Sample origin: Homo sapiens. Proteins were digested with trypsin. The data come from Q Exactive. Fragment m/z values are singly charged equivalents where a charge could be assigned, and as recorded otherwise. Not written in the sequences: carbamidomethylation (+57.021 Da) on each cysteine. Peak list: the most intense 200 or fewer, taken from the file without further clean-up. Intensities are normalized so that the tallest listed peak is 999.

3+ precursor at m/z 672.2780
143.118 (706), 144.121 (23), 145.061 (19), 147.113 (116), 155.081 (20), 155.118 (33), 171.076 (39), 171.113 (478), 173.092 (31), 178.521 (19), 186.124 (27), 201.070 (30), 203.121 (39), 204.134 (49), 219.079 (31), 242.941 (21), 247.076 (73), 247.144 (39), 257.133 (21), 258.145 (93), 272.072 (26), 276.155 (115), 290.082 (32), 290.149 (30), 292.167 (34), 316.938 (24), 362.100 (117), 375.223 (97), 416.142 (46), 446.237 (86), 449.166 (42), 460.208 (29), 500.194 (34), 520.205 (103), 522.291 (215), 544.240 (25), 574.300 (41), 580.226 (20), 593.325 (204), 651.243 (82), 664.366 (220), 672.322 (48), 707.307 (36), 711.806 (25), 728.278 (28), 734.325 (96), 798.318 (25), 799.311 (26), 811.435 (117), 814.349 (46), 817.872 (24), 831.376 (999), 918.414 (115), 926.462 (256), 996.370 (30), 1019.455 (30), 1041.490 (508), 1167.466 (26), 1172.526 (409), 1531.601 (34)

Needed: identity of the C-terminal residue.
Lysine, written K.

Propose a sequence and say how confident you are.
YKDGDQCETSPCQNQGK, probability 0.99

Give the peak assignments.
147.113 → y1
204.134 → y2
446.237 → y4
574.300 → y5
734.325 → y6
831.376 → y7
918.414 → y8
1019.455 → y9
292.167 → b2
707.307 → b6
996.370 → b8
186.124 → y2-H2O
814.349 → y7-NH3
416.142 → internal-DGDQ
500.194 → internal-PCQN

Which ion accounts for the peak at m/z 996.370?
At m/z 996.370: b8, corresponding to the first 8 residues (YKDGDQCE), charge 1+.

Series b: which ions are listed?
b2, b6 and b8.

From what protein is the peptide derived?
Coagulation factor X (F10, P00742), residues 84 to 100.

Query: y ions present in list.
y1, y2, y4, y5, y6, y7, y8 and y9.